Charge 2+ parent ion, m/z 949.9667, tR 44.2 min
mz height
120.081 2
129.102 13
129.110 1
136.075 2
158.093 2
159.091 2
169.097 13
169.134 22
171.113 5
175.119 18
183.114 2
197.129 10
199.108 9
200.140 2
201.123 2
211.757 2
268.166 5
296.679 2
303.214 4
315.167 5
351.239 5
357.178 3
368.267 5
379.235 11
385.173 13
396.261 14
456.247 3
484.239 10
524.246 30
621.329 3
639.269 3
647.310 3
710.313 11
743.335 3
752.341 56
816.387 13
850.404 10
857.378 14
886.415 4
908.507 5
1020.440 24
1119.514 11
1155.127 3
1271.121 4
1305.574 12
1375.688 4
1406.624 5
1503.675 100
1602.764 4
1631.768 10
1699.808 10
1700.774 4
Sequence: KAPVPTGEVYFADSFDR [0.99]
Modified residues: none | Chemical formula: C87H127N21O27 | Theoretical neutral mass: 1897.9210 Da | Cleavages seen: 11 of 16 | Protein match: Calnexin (CANX, P27824)
Assignments:
imm F 120.081
imm Y 136.075
y1-NH3+ 158.093
int(AP) 169.097
int(PV-CO) 169.134
int(PT-CO) 171.113
y1+ 175.119
b2-NH3+ 183.114
int(PV) 197.129
int(PT) 199.108
b2+ 200.140
int(APV) 268.166
a4+ 368.267
b4-NH3+ 379.235
int(PTGE) 385.173
b4+ 396.261
int(PTGEV) 484.239
y4+ 524.246
y5+ 639.269
y6+ 710.313
y13-H2O++ 743.335
y13++ 752.341
y15++ 850.404
y7+ 857.378
y8+ 1020.440
y9+ 1119.514
y11+ 1305.574
b13+ 1375.688
y12+ 1406.624
y13+ 1503.675
y15+ 1699.808

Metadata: Organism: Homo sapiens. These are HCD spectra.